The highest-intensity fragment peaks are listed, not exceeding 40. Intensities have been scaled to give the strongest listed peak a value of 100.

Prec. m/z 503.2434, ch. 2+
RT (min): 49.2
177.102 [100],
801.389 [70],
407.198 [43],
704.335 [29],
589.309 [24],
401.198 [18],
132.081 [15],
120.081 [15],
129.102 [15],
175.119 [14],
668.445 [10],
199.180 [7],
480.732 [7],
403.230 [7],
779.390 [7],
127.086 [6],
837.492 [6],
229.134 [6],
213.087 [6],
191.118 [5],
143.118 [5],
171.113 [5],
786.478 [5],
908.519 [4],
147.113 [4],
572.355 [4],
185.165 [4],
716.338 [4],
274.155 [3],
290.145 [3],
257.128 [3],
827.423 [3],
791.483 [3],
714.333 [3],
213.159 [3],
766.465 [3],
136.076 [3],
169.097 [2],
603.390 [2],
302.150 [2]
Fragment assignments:
175.119  y1 +R
290.145  y2 +D
403.230  y3 +L
589.309  y4 +W
704.335  y5 +D
801.389  y6 +P
401.198  y6^2
302.150  b2 +(+57.02)-FP
716.338  b5 +DWL
177.102  a1
274.155  a2
213.087  int. PD
120.081  F immonium
Best candidate: (+57.02)-FPDWLDR (confidence 85%)
Chemical formula: C47H64N12O13; Theoretical neutral mass: 1004.4716 Da; Precursor error: +0.7 ppm; Intensity explained: 62%; Cleavages seen: 6 of 6; Precursor neutral mass: 1004.472 Da

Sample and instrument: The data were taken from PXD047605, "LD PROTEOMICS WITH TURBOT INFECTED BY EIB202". The origin of the sample is Scophthalmus maximus. Recorded for this sample: material: liver lipid droplets; time: 48 hours post-injection; treatment: PBS injection (control). The digest was prepared with trypsin. Fragmentation: HCD; instrument: Q Exactive HF.